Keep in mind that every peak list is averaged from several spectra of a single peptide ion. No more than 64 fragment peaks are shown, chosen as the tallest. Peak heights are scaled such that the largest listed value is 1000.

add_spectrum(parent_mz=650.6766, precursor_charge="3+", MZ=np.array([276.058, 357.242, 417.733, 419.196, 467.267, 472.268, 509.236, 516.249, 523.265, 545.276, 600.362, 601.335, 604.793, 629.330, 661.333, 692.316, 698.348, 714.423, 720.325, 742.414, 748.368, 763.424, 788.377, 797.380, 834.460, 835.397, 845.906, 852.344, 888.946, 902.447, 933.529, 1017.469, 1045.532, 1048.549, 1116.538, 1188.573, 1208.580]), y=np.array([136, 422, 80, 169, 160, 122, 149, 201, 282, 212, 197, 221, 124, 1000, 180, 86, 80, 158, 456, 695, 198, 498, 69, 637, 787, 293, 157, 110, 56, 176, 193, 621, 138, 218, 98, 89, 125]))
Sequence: FRDPIIC(+57.02)DVAYKDPIK (firm)
Theoretical neutral mass: 1949.0081 Da
Matched intensity: 80%
Residues whose order the peaks leave open: F1-D3, I15-K16
Ions assigned:
* 629.330 = b5
* 834.460 = y7
* 742.414 = b6
* 797.380 = b13++
* 1017.469 = b8
* 763.424 = y6
* 357.242 = y3
* 601.335 = a5
* 1048.549 = y9
* 516.249 = b4
* 600.362 = y5
* 933.529 = y8
* 661.333 = y11++
* 902.447 = b7
* 419.196 = b3
* 467.267 = y8++
* 714.423 = a6
* 845.906 = b14++
* 509.236 = b8++
* 276.058 = internal C(+57.02)D
* 1208.580 = y10
* 604.793 = y10++
* 472.268 = y4
* 1116.538 = b9
* 698.348 = internal PIIC(+57.02)DV
* 417.733 = y7++
* 788.377 = b13-H2O++

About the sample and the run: Species sampled: Zea mays. Fragmented by CID.